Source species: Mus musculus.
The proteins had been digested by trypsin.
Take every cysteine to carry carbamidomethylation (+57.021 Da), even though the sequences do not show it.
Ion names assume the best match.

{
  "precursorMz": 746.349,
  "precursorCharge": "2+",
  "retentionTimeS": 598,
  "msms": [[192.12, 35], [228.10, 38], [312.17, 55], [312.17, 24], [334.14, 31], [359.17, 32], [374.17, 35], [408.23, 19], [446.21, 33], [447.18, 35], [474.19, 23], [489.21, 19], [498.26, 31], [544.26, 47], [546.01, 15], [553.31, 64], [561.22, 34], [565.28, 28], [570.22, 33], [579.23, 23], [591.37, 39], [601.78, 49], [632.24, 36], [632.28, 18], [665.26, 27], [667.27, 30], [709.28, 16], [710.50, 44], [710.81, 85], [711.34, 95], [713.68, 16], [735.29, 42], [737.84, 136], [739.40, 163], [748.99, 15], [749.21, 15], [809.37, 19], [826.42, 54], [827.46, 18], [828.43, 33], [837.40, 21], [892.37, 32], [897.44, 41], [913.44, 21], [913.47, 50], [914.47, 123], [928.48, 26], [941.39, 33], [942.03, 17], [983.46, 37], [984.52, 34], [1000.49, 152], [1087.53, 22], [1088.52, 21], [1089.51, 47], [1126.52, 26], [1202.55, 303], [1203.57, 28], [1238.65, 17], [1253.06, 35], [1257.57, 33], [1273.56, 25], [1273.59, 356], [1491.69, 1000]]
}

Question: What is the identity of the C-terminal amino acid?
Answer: Arginine, i.e. R.

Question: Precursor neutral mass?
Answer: 1490.683 Da [(m/z − 1.00728) × 2].

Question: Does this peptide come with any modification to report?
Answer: None to report.

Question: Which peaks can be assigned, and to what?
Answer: 312.17 -> y(2), 553.31 -> y(4), 739.40 -> y(5), 826.42 -> y(6), 913.47 -> y(7), 1000.49 -> y(8), 1087.53 -> y(9), 544.26 -> y(9)^2, 1202.55 -> y(10), 601.78 -> y(10)^2, 1273.59 -> y(11), 579.23 -> b(6), 408.23 -> y(3)-NH3, 983.46 -> y(8)-NH3, 474.19 -> b(5)-H2O, 561.22 -> b(6)-H2O, 735.29 -> b(8)-H2O, 737.84 -> precursor-NH3^2, 1491.69 -> precursor, 334.14 -> int FAD, 565.28 -> int WQLH

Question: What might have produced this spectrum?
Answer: AFADSSSSWQLHR
Reliability: 0.99

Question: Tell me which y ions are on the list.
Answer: y2, y4, y5, y6, y7, y8, y9, y10 and y11.